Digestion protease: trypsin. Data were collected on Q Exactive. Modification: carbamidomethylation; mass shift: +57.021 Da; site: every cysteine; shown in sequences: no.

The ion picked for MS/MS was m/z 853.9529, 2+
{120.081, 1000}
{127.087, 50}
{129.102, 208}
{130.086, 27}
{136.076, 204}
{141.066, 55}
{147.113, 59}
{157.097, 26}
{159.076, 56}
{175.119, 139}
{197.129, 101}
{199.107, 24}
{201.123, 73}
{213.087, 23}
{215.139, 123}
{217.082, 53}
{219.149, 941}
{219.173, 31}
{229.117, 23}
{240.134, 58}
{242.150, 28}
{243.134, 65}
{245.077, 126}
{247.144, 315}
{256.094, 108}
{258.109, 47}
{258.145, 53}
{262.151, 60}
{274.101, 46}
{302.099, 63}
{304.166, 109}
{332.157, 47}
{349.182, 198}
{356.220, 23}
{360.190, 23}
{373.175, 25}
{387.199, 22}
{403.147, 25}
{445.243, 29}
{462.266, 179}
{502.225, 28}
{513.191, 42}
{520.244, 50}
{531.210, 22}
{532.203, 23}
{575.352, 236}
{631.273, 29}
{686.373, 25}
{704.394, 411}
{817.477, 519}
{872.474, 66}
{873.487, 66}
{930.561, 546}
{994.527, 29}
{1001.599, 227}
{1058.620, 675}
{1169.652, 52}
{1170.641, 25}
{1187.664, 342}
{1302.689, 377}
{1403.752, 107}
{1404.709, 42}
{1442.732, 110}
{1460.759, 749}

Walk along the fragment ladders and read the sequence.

Precursor m/z 853.9529 at 2+ works out to 1705.891 Da neutral mass.

y series | from C-terminus | start H2O + H+ (19.018):
y1 175.119: +156.101 = R
y2 262.151: +87.032 = S
y3 349.182: +87.031 = S
y4 462.266: +113.084 = L/I
y5 575.352: +113.086 = L/I
y6 704.394: +129.042 = E
y7 817.477: +113.083 = L/I
y8 930.561: +113.084 = L/I
y9 1001.599: +71.038 = A
y10 1058.620: +57.021 = G
y11 1187.664: +129.044 = E
y12 1302.689: +115.025 = D
y14 1460.759: +158.070 = possibly A + S, or G + T
From the last y ion up to MH+: 246.14 = possibly F + V

Beginning at a proton (1.007), read the b ions from the N-terminus:
b2 247.144: +246.137 = possibly F + V
b3 304.166: +57.022 = G
b5 520.244: +216.078 = possibly D + T, or E + S

b 304.166 plus y 1302.689 differs from the neutral mass plus two protons by 101.05 = T

These steps get as far as [246.137 Da]GTDEGALLELLSSR, leaving the gaps open. L = Leu or Ile.

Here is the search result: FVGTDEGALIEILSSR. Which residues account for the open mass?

The gap of 246.137 is FV, calculated 246.137.
The whole peptide comes to 1705.889 Da, against 1705.891 measured.

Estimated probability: 99%
Annotated peaks: 120.081 = immonium F, 219.149 = a2, 1460.759 = y14, 1058.620 = y10, 930.561 = y8, 817.477 = y7, 704.394 = y6, 1302.689 = y12, 1187.664 = y11, 247.144 = b2, 575.352 = y5, 1001.599 = y9, 129.102 = internal VG-CO, 349.182 = y3, 462.266 = y4, 175.119 = y1, 245.077 = internal DE, 215.139 = internal IE-CO, 304.166 = b3, 256.094 = internal GTD-H2O, 201.123 = internal LS, 243.134 = internal IE, 302.099 = internal DEG, 262.151 = y2, 240.134 = internal VGT-H2O, 159.076 = internal GT, 141.066 = internal GT-H2O, 258.145 = internal VGT, 217.082 = internal TD, 1169.652 = y11-H2O, 520.244 = b5, 332.157 = y3-NH3, 258.109 = internal EGA, 274.101 = internal GTD, 631.273 = b6-H2O, 445.243 = y4-NH3, 502.225 = b5-H2O, 242.150 = internal GAL, 157.097 = internal VG, 1170.641 = y11-NH3, 403.147 = internal GTDE, 356.220 = internal LIE, 387.199 = b4-H2O